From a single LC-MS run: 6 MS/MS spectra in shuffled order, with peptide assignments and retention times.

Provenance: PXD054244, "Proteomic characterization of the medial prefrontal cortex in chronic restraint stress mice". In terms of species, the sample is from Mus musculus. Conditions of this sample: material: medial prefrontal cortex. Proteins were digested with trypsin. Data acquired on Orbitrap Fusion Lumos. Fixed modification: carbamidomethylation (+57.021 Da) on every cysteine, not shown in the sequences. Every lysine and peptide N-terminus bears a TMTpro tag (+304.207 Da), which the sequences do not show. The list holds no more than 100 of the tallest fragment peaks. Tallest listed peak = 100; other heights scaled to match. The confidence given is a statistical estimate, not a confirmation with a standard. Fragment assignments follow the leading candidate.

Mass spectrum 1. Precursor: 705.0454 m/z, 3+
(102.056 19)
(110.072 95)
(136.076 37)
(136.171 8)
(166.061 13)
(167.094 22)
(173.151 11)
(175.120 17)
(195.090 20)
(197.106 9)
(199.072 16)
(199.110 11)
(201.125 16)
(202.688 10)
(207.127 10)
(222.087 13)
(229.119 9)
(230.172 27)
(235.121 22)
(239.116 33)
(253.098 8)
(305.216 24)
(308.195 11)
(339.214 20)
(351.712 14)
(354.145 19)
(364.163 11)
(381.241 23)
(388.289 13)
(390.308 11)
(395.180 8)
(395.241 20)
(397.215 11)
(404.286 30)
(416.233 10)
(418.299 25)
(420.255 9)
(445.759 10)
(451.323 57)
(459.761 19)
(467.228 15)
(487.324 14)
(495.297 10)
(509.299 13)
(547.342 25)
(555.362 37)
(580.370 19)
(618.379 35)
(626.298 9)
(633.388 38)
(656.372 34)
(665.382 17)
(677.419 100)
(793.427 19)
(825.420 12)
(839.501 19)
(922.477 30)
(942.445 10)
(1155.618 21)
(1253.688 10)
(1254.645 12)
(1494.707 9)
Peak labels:
* 451.323 = y1
* 580.370 = y2
* 677.419 = y3
* 339.214 = y3(2+)
* 404.286 = b1
* 633.388 = b3
* 793.427 = b4
* 922.477 = b5
* 487.324 = b2-H2O
* 102.056 = Imm-E
* 305.216 = tag ion
Proposed peptide: VTQCEASENIPEK 0.99
RT: 30.2 min

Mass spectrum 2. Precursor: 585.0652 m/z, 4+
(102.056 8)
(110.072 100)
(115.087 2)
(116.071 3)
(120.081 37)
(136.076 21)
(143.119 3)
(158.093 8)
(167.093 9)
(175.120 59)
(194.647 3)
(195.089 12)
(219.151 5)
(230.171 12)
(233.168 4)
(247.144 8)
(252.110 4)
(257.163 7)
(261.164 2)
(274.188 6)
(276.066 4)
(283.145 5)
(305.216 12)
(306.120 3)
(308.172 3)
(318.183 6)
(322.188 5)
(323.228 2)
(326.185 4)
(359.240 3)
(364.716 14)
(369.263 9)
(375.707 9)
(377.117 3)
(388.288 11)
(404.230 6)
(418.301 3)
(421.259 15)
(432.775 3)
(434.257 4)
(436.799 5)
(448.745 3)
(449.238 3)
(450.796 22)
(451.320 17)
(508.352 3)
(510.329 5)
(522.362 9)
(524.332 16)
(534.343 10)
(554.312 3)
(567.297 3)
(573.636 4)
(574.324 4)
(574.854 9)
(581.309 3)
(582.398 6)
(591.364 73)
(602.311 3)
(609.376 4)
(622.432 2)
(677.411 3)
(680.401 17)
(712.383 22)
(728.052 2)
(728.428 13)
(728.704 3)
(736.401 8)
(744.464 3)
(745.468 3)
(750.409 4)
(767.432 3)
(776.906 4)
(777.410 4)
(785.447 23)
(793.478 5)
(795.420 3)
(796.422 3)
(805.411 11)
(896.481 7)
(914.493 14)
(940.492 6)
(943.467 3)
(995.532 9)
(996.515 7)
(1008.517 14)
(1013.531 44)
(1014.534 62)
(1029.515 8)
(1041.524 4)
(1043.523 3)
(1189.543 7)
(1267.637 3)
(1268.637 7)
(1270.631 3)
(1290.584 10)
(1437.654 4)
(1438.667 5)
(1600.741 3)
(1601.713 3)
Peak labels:
* 175.120 = y1
* 274.188 = y2
* 421.259 = y3
* 534.343 = y4
* 591.364 = y5
* 728.428 = y6
* 364.716 = y6(2+)
* 785.447 = y7
* 914.493 = y8
* 1029.515 = y9
* 1189.543 = y10
* 1290.584 = y11
* 1437.654 = y12
* 1600.741 = y13
* 369.263 = b1(2+)
* 450.796 = b2(2+)
* 524.332 = b3(2+)
* 574.854 = b4(2+)
* 712.383 = b6(2+)
* 776.906 = b7(2+)
* 805.411 = b8(2+)
* 158.093 = y1-NH3
* 257.163 = y2-NH3
* 404.230 = y3-NH3
* 896.481 = y8-H2O
* 448.745 = y8-H2O(2+)
* 449.238 = y8-NH3(2+)
* 167.093 = int. GH-CO
* 195.089 = int. GH
* 219.151 = int. FV-CO
* 247.144 = int. FV
* 252.110 = int. GHG
* 276.066 = int. CD
* 308.172 = int. HGI
* 318.183 = int. GIF
* 377.117 = int. TCD
* 102.056 = Imm-E
* 110.072 = Imm-H
* 120.081 = Imm-F
* 136.076 = Imm-Y
* 305.216 = tag ion
* 777.410 = b7(2+) iso1
* 1438.667 = y12 iso1
Proposed peptide: KYFTCDEGHGIFVR 0.99
RT: 35.1 min

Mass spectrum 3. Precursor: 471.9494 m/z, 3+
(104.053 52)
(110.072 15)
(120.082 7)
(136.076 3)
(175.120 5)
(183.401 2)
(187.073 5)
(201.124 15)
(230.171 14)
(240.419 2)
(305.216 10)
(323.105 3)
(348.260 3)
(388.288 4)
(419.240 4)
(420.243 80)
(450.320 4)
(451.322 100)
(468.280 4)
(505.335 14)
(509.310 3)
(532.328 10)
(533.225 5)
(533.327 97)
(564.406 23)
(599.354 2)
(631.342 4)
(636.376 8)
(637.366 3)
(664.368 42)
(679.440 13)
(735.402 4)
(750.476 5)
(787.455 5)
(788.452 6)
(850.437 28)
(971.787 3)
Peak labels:
* 451.322 = y1
* 564.406 = y2
* 679.440 = y3
* 750.476 = y4
* 420.243 = b1
* 533.327 = b2
* 664.368 = b3
* 735.402 = b4
* 850.437 = b5
* 505.335 = a2
* 636.376 = a3
* 187.073 = int. AD
* 104.053 = Imm-M
* 305.216 = tag ion
Proposed peptide: DLMADLK 0.99
RT: 44.4 min

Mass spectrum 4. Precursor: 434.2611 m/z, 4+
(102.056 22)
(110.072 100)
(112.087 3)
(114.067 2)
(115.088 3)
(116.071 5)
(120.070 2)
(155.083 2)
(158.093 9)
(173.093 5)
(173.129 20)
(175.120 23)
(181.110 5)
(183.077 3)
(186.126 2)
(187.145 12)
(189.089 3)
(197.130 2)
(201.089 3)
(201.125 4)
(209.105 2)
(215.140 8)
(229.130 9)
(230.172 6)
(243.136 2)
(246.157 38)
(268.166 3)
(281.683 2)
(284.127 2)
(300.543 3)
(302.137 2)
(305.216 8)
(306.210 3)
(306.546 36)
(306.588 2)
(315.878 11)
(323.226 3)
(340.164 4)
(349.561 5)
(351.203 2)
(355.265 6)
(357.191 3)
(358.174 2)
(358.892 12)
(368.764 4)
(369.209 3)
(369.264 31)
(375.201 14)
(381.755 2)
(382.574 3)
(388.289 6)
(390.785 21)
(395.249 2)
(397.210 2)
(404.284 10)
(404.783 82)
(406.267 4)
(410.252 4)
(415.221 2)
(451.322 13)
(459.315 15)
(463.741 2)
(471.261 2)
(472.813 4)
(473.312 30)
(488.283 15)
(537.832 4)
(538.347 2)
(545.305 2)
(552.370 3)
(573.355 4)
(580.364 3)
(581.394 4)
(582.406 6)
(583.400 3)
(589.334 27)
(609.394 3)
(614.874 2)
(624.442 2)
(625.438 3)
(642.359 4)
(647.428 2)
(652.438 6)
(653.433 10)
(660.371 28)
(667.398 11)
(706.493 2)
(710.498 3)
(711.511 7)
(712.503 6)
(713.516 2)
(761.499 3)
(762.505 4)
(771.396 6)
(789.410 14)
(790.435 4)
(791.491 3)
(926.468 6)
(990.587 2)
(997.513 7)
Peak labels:
* 175.120 = y1
* 246.157 = y2
* 375.201 = y3
* 488.283 = y4
* 589.334 = y5
* 660.371 = y6
* 789.410 = y7
* 926.468 = y8
* 463.741 = y8(2+)
* 997.513 = y9
* 369.264 = b1(2+)
* 404.783 = b2(2+)
* 473.312 = b3(2+)
* 315.878 = b3(3+)
* 537.832 = b4(2+)
* 358.892 = b4(3+)
* 573.355 = b5(2+)
* 382.574 = b5(3+)
* 158.093 = y1-NH3
* 229.130 = y2-NH3
* 357.191 = y3-H2O
* 358.174 = y3-NH3
* 471.261 = y4-NH3
* 642.359 = y6-H2O
* 614.874 = b6-H2O(2+)
* 155.083 = int. AT-H2O
* 173.093 = int. AT
* 181.110 = int. AH-CO
* 183.077 = int. EA-H2O
* 187.145 = int. TL-CO
* 197.130 = int. TL-H2O
* 201.089 = int. EA
* 209.105 = int. AH
* 215.140 = int. TL
* 243.136 = int. LE
* 284.127 = int. EAT-H2O
* 302.137 = int. EAT
* 415.221 = int. EATL
* 102.056 = Imm-E
* 110.072 = Imm-H
* 112.087 = Imm-R-NH3
* 305.216 = tag ion
Proposed peptide: KAHEATLEAR 0.99
RT: 20.1 min

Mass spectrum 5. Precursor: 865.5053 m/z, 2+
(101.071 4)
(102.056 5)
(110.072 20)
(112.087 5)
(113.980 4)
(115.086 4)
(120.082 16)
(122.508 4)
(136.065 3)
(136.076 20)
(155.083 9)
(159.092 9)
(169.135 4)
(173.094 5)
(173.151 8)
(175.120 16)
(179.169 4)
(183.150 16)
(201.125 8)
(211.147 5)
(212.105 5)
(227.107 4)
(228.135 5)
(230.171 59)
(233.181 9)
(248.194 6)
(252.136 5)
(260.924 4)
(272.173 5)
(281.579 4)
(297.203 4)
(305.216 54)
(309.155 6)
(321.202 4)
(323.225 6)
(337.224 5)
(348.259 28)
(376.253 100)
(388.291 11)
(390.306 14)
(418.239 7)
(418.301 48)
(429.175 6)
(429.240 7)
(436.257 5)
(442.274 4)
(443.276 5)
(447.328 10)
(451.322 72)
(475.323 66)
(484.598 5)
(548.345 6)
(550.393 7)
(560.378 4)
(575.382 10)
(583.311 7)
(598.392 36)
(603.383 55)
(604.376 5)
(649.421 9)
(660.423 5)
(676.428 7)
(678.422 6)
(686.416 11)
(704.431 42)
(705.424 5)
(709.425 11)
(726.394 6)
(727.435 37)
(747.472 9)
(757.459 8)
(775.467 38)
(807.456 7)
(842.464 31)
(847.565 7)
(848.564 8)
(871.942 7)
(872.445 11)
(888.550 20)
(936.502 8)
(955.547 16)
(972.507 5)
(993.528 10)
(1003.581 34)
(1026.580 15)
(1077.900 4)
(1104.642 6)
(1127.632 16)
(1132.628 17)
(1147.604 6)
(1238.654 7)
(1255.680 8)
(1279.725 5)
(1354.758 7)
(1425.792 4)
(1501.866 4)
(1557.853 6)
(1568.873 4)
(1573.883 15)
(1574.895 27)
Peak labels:
* 451.322 = y1
* 598.392 = y2
* 727.435 = y3
* 842.464 = y4
* 955.547 = y5
* 1026.580 = y6
* 1127.632 = y7
* 1255.680 = y8
* 1354.758 = y9
* 376.253 = b1
* 475.323 = b2
* 603.383 = b3
* 704.431 = b4
* 775.467 = b5
* 888.550 = b6
* 1003.581 = b7
* 1132.628 = b8
* 709.425 = y3-H2O
* 1238.654 = y8-NH3
* 686.416 = b4-H2O
* 757.459 = b5-H2O
* 348.259 = a1
* 447.328 = a2
* 575.382 = a3
* 747.472 = a5
* 155.083 = int. TA-H2O
* 173.094 = int. TA
* 228.135 = int. VQ
* 101.071 = Imm-Q
* 102.056 = Imm-E
* 120.082 = Imm-F
* 305.216 = tag ion
Proposed peptide: AVQTALDEFK 0.99
RT: 47.1 min

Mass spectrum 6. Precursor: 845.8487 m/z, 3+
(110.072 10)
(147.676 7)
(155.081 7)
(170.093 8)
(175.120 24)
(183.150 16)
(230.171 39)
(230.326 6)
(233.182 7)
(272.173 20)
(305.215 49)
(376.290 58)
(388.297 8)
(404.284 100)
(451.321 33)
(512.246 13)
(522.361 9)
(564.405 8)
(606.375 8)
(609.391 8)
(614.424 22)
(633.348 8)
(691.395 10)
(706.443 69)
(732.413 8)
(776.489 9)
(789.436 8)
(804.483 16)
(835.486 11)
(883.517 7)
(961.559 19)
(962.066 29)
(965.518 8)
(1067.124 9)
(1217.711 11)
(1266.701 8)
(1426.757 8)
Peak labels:
* 451.321 = y1
* 522.361 = y2
* 609.391 = y3
* 706.443 = y4
* 835.486 = y5
* 961.559 = y12(2+)
* 404.284 = b1
* 614.424 = b3
* 376.290 = a1
* 305.215 = tag ion
* 962.066 = y12(2+) iso1
Proposed peptide: VPIPVKESIEEPSAK 0.99
RT: 38.9 min